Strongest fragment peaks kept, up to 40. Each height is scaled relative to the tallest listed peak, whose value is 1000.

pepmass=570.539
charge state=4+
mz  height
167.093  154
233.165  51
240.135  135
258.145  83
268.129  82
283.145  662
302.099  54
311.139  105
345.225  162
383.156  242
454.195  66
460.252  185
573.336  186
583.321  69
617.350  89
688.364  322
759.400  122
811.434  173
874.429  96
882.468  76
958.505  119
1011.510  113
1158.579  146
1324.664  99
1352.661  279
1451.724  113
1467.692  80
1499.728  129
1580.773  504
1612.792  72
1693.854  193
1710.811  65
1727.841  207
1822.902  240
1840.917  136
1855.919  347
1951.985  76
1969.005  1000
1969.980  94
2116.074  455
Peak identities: 258.145 is y2-18, 283.145 is a2, 311.139 is b2, 617.350 is y5, 811.434 is y6, 958.505 is y7, 1612.792 is y13, 1855.919 is y15, 1951.985 is y16-17, 1969.005 is y16, 2116.074 is y17
Putative peptide: YFLSRPEIGEEFH(+57.02)VELEK
Conf.: 40%
Precursor neutral mass: 2278.127 Da

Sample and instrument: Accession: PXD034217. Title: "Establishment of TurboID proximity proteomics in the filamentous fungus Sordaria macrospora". The origin of the sample is Sordaria macrospora. Conditions of this sample: material: mycelium; medium: Sordaria Westergaard's medium with 50 nM biotin and 40 mg/L arginine; time: 4 days growth; treatment: biotin boost 10 µM, 30 min; extract: biotin affinity purification (Strep-Tactin). Digestion protease: trypsin. Spectra were acquired on Q Exactive HF. Fragment peaks have been charge-reduced to 1+ wherever their charge could be determined.